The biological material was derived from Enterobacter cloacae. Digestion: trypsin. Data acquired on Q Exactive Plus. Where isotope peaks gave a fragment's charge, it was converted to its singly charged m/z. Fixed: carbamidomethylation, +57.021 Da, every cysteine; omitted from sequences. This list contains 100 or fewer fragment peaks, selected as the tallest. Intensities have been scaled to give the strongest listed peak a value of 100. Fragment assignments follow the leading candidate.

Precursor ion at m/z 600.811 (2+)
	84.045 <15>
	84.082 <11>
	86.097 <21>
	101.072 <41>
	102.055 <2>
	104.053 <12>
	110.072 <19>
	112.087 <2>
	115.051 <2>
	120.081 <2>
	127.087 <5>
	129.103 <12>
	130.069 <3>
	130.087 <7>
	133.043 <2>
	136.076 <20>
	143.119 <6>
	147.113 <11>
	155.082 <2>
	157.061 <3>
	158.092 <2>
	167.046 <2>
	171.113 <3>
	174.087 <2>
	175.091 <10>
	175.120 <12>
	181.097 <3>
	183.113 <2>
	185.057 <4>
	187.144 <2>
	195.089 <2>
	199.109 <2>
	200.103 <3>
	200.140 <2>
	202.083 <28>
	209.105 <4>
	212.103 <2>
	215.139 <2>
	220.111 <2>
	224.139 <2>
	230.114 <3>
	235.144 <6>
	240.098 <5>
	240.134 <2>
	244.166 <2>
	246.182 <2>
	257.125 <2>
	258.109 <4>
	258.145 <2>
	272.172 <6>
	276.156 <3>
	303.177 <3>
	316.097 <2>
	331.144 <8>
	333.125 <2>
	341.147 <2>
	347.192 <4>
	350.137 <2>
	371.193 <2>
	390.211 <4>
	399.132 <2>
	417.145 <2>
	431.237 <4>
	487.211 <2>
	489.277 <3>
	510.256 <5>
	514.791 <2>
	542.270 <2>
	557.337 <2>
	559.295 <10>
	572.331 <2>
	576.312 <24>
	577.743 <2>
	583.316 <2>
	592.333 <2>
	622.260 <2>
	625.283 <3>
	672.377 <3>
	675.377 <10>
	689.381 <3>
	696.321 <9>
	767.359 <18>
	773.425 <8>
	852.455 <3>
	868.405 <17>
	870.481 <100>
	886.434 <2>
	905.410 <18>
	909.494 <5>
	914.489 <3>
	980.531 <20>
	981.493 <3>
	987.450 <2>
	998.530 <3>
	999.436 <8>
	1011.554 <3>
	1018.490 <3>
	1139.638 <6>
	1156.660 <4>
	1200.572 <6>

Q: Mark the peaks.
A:
y1 +R	175.120
y2 +Q	303.177
y3 +Q	431.237
y4 +Q	559.295
y5 +L	672.377
y6 +T	773.425
y7 +P	870.481
y8 +Q	998.530
b3 +MAQ	331.144
y1-17	158.092
y4-17	542.270
y8-18	980.531
a2	175.091
imm(Q-17)	84.045
imm(L/I)	86.097
imm(Q)	101.072
imm(M)	104.053
imm(R-17)	112.087

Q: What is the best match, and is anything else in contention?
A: MAQPTLQQQR
Chance of being right: 0.99

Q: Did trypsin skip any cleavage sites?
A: There are none.

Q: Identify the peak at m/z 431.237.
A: The peak at m/z 431.237 comes from y3, that is, the last 3 residues (QQR), charge 1+.

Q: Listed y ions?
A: y1, y2, y3, y4, y5, y6, y7 and y8.